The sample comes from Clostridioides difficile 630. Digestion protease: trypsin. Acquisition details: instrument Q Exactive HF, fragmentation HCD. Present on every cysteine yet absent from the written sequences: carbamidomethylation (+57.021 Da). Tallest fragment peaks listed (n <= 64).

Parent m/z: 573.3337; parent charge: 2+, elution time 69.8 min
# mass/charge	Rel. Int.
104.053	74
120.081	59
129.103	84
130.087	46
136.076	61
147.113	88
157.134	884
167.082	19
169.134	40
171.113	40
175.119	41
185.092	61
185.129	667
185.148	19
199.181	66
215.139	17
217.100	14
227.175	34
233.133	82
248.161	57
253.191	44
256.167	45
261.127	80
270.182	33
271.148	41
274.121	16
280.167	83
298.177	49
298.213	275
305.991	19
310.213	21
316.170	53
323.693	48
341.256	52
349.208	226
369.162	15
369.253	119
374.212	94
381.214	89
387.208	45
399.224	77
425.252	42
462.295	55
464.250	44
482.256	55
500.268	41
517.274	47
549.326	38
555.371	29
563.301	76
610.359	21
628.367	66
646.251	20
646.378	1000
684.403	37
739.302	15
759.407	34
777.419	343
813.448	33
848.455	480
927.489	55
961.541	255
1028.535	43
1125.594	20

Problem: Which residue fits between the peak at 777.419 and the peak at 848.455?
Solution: The interval measures 71.036 and matches alanine (A), residue mass 71.037.

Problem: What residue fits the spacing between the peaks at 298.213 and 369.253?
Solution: The residue mass of alanine (A) is 71.037, which matches the gap of 71.040.

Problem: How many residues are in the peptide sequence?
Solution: 11 amino acid residues.

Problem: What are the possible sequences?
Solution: AIIAMPSITTK (99%)

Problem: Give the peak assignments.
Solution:
147.113	y1
248.161	y2
349.208	y3
462.295	y4
549.326	y5
646.378	y6
323.693	y6 2+
777.419	y7
848.455	y8
961.541	y9
185.129	b2
298.213	b3
369.253	b4
129.103	y1-H2O
130.087	y1-NH3
628.367	y6-H2O
759.407	y7-H2O
157.134	a2
341.256	a4
167.082	internal PS-H2O
185.092	internal PS
199.181	internal II-CO
215.139	internal IT
227.175	internal II
280.167	internal PSI-H2O
298.177	internal PSI
316.170	internal IAM
399.224	internal PSIT
104.053	immonium M

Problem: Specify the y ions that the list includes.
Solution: y1, y2, y3, y4, y5, y6, y7, y8 and y9.

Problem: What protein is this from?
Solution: 4-hydroxybutyrate CoA transferase (cat2, Q185L2), residues 351 to 361.

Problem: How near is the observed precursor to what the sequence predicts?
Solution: Error +0.2 ppm vs. calculated m/z 573.3336.